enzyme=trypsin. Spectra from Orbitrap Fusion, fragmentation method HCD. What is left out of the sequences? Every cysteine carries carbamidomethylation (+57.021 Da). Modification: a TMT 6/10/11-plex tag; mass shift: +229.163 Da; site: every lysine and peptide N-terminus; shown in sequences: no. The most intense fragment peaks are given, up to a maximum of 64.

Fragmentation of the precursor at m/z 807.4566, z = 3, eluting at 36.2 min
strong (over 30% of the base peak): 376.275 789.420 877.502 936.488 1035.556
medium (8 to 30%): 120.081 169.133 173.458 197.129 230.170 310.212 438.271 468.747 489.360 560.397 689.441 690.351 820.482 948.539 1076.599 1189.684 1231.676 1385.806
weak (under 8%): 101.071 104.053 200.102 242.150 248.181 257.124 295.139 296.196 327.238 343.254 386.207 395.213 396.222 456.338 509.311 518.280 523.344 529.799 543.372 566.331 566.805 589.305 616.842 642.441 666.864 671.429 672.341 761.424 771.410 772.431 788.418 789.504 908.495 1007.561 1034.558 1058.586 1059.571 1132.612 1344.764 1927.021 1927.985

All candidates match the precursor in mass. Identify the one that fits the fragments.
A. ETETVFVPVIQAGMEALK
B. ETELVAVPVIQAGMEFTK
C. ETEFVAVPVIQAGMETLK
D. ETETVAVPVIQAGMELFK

A

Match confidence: 0.99
Peak labels: 101.071 is imm. Q | 104.053 is imm. M | 120.081 is imm. F | 169.133 is int(VP-CO) | 197.129 is int(VP) | 200.102 is int(QA) | 230.170 is whole tag | 242.150 is int(IQ) | 257.124 is int(QAG) | 296.196 is int(VPV) | 310.212 is int(PVI) | 376.275 is y1 | 438.271 is int(PVIQ) | 489.360 is y2 | 509.311 is int(PVIQA) | 529.799 is y8-H2O++ | 543.372 is y3-NH3 | 560.397 is y3 | 566.331 is int(PVIQAG) | 589.305 is b3 | 671.429 is y4-H2O | 672.341 is b4-H2O | 689.441 is y4 | 690.351 is b4 | 761.424 is a5 | 771.410 is b5-H2O | 789.420 is b5 | 820.482 is y5 | 877.502 is y6 | 908.495 is a6 | 936.488 is b6 | 948.539 is y7 | 1007.561 is a7 | 1035.556 is b7 | 1058.586 is y8-H2O | 1059.571 is y8-NH3 | 1076.599 is y8 | 1132.612 is b8 | 1189.684 is y9 | 1231.676 is b9 | 1344.764 is b10 | 1385.806 is y11